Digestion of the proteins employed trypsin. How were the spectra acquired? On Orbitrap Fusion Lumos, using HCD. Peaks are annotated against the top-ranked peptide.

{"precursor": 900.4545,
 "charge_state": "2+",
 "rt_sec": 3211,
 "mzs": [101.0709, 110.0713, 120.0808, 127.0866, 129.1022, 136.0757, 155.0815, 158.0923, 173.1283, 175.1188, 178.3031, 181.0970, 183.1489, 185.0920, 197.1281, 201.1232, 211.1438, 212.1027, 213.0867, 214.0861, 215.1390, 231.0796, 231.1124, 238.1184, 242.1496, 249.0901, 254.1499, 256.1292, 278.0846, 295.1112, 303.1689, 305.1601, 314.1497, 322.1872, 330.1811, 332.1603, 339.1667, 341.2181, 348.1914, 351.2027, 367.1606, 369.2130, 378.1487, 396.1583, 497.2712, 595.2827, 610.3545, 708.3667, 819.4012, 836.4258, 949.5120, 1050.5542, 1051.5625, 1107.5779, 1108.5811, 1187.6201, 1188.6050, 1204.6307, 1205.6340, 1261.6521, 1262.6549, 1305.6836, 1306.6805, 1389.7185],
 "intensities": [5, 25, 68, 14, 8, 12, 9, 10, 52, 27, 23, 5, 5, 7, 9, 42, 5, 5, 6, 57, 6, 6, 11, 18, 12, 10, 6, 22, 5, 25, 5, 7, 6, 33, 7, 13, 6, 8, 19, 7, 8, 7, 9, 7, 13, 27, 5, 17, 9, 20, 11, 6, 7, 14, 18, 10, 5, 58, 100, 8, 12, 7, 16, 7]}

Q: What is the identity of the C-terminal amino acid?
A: Arginine, written R.

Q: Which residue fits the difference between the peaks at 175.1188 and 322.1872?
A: The observed gap, 147.0684, agrees with the residue mass of phenylalanine (F), 147.0684.

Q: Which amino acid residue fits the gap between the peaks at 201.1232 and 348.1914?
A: The two peaks differ by 147.0682; this matches phenylalanine (F), residue mass 147.0684.

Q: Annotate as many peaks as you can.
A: {"175.1188": "y1", "322.1872": "y2", "595.2827": "y5", "708.3667": "y6", "836.4258": "y7", "949.5120": "y8", "1050.5542": "y9", "1107.5779": "y10", "1204.6307": "y11", "1305.6836": "y12", "201.1232": "b2", "348.1914": "b3", "1262.6549": "b12", "158.0923": "y1-NH3", "305.1601": "y2-NH3", "819.4012": "y7-NH3", "330.1811": "b3-H2O", "1187.6201": "b11-H2O", "1188.6050": "b11-NH3", "173.1283": "a2", "127.0866": "int. PG-CO", "155.0815": "int. PG", "197.1281": "int. TI-H2O", "215.1390": "int. TI", "231.0796": "int. M(+15.99)T-H2O", "238.1184": "int. TPG-H2O", "242.1496": "int. IQ", "249.0901": "int. M(+15.99)T", "256.1292": "int. TPG", "295.1112": "int. FM(+15.99)", "369.2130": "int. PGTI", "378.1487": "int. FM(+15.99)T-H2O", "396.1583": "int. FM(+15.99)T", "497.2712": "int. PGTIQ", "610.3545": "int. PGTIQI", "101.0709": "imm. Q", "120.0808": "imm. F", "1051.5625": "y9+i", "1108.5811": "y10+i"}

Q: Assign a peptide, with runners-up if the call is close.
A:
  SIFM(+15.99)TPGTIQIGSEFR (confident)

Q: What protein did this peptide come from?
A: Uncharacterized protein (D2DT08), residues 51 to 66.

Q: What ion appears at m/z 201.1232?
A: The ion b2 accounts for m/z 201.1232: the first 2 residues (SI), charge 1+.

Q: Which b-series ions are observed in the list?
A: b2, b3 and b12.

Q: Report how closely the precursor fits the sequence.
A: The computed m/z is 900.4535; the error is therefore +1.2 ppm.